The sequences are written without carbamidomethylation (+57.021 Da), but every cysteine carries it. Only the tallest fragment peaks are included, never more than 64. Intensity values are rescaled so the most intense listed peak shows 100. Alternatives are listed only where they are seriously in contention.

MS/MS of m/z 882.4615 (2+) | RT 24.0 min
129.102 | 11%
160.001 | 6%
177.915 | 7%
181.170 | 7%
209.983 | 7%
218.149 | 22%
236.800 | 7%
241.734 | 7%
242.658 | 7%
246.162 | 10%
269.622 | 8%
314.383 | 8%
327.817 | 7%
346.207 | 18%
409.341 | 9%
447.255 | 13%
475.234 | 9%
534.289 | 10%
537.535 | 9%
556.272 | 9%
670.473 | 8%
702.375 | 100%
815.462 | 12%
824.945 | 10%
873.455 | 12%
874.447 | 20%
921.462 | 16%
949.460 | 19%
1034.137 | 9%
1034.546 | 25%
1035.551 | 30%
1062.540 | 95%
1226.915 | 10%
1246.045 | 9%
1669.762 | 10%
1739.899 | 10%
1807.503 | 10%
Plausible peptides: {"DGRGAHQNIIPASTGAAK": "90%"}
Mods: none | Chemical formula: C73H122N26O25 | Calculated mass: 1762.9074 Da | Backbone bonds with an ion: 7 of 17 | Source protein: Glyceraldehyde-3-phosphate dehydrogenase (GAPDHS, A0A671WFH9) | Protein's organism: Sparus aurata | Measured neutral mass: 1762.908 Da
Identified fragments: y(8) (702.375) | b(10) (1062.540) | a(10) 13C (1035.551) | a(10) (1034.546) | y(2) (218.149) | b(9) (949.460) | y(4) (346.207) | a(9) (921.462) | y(5) (447.255) | precursor-H2O++ (873.455) | y(9) (815.462) | y(1)-H2O (129.102) | y(17)++ (824.945) | y(6) (534.289) | b(9)++ (475.234)

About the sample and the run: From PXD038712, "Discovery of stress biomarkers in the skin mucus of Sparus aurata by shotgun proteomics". This sample is of Sparus aurata origin. Sample details: material: skin mucus; treatment: hypoxia. The protein sample was treated with trypsin for digestion. MS instrument: Q Exactive.